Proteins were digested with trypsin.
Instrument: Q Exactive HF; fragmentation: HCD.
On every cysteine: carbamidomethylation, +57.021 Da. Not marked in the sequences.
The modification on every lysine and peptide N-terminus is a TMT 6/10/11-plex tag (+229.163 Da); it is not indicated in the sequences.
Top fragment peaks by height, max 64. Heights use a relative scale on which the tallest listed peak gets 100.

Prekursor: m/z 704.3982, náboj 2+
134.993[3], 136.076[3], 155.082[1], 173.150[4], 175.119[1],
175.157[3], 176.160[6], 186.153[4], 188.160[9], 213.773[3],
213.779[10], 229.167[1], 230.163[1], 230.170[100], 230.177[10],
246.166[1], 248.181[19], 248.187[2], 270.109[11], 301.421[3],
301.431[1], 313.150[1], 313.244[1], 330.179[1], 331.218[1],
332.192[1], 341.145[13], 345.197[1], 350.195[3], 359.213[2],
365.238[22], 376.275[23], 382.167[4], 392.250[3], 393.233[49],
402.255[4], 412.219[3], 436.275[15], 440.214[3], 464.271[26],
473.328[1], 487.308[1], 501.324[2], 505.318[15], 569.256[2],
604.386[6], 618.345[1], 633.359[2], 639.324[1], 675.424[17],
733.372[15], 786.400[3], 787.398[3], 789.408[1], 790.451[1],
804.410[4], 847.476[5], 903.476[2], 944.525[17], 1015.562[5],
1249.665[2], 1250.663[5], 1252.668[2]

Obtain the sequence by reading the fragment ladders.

Precursor m/z 704.3982, charge 2+, neutral mass 1406.782 Da.

y series read C-terminus first; origin at water plus a proton (19.018):
y1 376.275: +357.257 = K(+229.16)
y2 505.318: +129.043 = E
y3 604.386: +99.068 = V
y4 675.424: +71.038 = A
y5 790.451: +115.027 = D
y6 847.476: +57.025 = G
y7 944.525: +97.049 = P
y8 1015.562: +71.037 = A
Whole peptide (MH+) minus the last y ion: 392.23 = Y with the terminal +229.16

The b-ion series, read from the N-terminus, with a start of 1.007 (one proton):
b1 393.233: +392.226 = Y with the terminal +229.16
b2 464.271: +71.038 = A
b4 618.345: +154.074 = a gap (could be G + P, in either order)
b5 733.372: +115.027 = D
b6 804.410: +71.038 = A
b7 903.476: +99.066 = V
(MH+ - H2O) less the final b ion: 486.30 = a gap (could be E + K(+229.16), in either order)

YAPGDAVEK matches; calculated mass 1406.781 Da.

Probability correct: 99%
Peaks accounted for:
230.170 → whole tag
393.233 → b1+
464.271 → b2+
376.275 → y1+
365.238 → a1+
944.525 → y7+
675.424 → y4+
733.372 → b5+
505.318 → y2+
436.275 → a2+
341.145 → int. APGD
270.109 → int. PGD
604.386 → y3+
847.476 → y6+
1015.562 → y8+
804.410 → b6+
440.214 → int. PGDAV
136.076 → Imm-Y
786.400 → b6-H2O+
569.256 → int. PGDAVE
903.476 → b7+
618.345 → b4+
155.082 → int. PG
487.308 → y2-H2O+
790.451 → y5+